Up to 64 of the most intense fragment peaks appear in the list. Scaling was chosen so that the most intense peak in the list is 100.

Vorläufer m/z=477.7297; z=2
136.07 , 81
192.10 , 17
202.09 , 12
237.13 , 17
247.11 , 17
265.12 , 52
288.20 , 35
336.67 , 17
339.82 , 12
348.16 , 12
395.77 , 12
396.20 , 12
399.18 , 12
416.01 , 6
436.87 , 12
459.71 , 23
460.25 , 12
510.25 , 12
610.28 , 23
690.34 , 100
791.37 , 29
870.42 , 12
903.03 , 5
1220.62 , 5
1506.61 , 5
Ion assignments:
136.07 → imm(Y)
237.13 → a2
247.11 → b2-H2O
265.12 → b2
288.20 → y2
336.67 → y6-H2O++
348.16 → b3-H2O
396.20 → y7++
460.25 → y4
690.34 → y6
791.37 → y7
Sequence: YTTEGDLR, 95%
PTMs: none
Calculated monoisotopic mass: 953.4454 Da
Precursor mass error: -0.6 ppm
Bond coverage: 4 of 7
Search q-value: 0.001
From protein: 30S ribosomal protein S13, chloroplastic (LOC101508997, A0A1S2Y7D3)
Location: 105-112
Organism: Cicer arietinum
Residues whose order the peaks leave open: T3-E4, G5-D6, L7-R8

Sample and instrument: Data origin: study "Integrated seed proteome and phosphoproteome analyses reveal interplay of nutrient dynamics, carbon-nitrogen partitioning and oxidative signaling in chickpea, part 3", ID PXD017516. Sample species: Cicer arietinum. The peptides result from digestion with trypsin. The instrument was TripleTOF 6600.